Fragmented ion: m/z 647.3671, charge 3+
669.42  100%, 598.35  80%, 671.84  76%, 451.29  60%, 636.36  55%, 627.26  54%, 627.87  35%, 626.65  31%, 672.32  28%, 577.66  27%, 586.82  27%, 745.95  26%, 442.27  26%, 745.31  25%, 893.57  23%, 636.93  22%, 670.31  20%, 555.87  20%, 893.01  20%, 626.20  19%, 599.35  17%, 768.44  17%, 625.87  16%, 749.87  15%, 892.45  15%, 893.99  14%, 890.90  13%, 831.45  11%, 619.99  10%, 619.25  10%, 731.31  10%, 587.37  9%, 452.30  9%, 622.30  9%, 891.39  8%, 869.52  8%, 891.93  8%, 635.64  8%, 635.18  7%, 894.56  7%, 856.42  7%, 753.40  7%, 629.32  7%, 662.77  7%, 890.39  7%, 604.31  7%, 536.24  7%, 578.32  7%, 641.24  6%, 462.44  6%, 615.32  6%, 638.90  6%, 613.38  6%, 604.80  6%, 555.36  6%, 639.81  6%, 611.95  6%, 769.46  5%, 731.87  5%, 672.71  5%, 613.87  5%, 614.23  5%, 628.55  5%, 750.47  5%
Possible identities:
1) (tmtpro)-HPLTGGGM(ox)TVAFK(tmtpro)	99%
Modified residues: a TMTpro tag on the N-terminus, oxidation on M8 and a TMTpro tag on K13; Molecular formula: C75[13C]14H144N18[15N]4O23S; Calculated mass: 1939.0846 Da; Share of listed intensity explained: 53%; Bonds covered: 7 of 12; Protein's organism: Homo sapiens
Marked peaks:
- y3, 669.42
- y2, 598.35
- b11++, 671.84
- y1, 451.29
- b10++, 636.36
- b10-H2O++, 627.26
- b9++, 586.82
- b1, 442.27
- b12++, 745.31
- y3 M+1, 670.31
- y2 M+1, 599.35
- y4, 768.44
- y12++, 749.87
- y1 M+1, 452.30
- y5, 869.52
- b4, 753.40
- b8++, 536.24
- y4 M+1, 769.46

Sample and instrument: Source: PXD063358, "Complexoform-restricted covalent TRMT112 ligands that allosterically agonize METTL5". The sample was obtained from Homo sapiens. Ramos cells treated with competitors (50 µM, 3 h) then alkyne probes (10 µM, 1 h); lysate click-conjugated to biotin-azide, streptavidin-enriched, on-bead trypsin digest, TMT labelled, fractionated; C18 nanoLC, Orbitrap MS3-based TMT quantification. Conditions of this sample: strain: Ramos; material: cells; extract: streptavidin enrichment of probe-labelled proteins (protein-directed ABPP); method: TMT multiplex, MS3, Orbitrap; multiplexed conditions: DMSO or competitors FWG-1A, FWG-1B, FWG-2A, FWG-2B (50 µM, 3 h) followed by alkyne probes FWG-3A, FWG-3B, FWG-4A, FWG-4B (10 µM, 1 h); fraction: 09. The proteins were cleaved with trypsin. Fragment ions were generated by CID. MS2 resolution: low (0.5 m/z tolerance).